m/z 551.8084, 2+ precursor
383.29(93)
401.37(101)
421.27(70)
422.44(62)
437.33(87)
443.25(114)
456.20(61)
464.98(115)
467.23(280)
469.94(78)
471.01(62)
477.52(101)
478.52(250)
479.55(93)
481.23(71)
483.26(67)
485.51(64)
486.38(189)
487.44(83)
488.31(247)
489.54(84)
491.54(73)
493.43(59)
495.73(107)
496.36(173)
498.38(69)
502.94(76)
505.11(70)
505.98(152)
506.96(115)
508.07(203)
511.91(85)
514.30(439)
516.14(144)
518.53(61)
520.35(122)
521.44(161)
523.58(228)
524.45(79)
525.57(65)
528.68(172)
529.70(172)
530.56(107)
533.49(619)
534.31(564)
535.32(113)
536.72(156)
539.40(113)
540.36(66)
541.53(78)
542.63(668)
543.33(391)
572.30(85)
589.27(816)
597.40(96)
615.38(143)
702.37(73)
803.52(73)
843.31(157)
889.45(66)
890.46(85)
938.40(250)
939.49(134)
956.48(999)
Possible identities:
1. VISTITNNIQ (99%)
Molecular formula: C47H83N13O17 | Theoretical neutral mass: 1101.6030 Da | Intensity explained: 35% | Backbone bonds with an ion: 6 of 9 | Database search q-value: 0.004 | Protein match: Transforming growth factor-beta-induced protein ig-h3 (TGFBI, Q15582) | Order not shown by the fragments: V1-I2, N7-I9
Explained peaks: 383.29 = b4-H2O | 488.31 = y4 | 496.36 = b5-H2O | 514.30 = b5 | 542.63 = p-H2O 2+ | 589.27 = y5 | 597.40 = b6-H2O | 615.38 = b6 | 702.37 = y6 | 803.52 = y7 | 890.46 = y8 | 956.48 = b9

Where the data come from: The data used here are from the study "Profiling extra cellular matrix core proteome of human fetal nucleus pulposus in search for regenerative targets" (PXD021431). The sample is from Homo sapiens. The sample: material: nucleus pulposus tissue; extract: total protein (RIPA and 2% SDS), SDS-PAGE pre-fractionated. Digestion enzyme: trypsin. Run on LTQ Orbitrap Velos, fragmented with CID. MS2 resolution: low (0.5 m/z tolerance).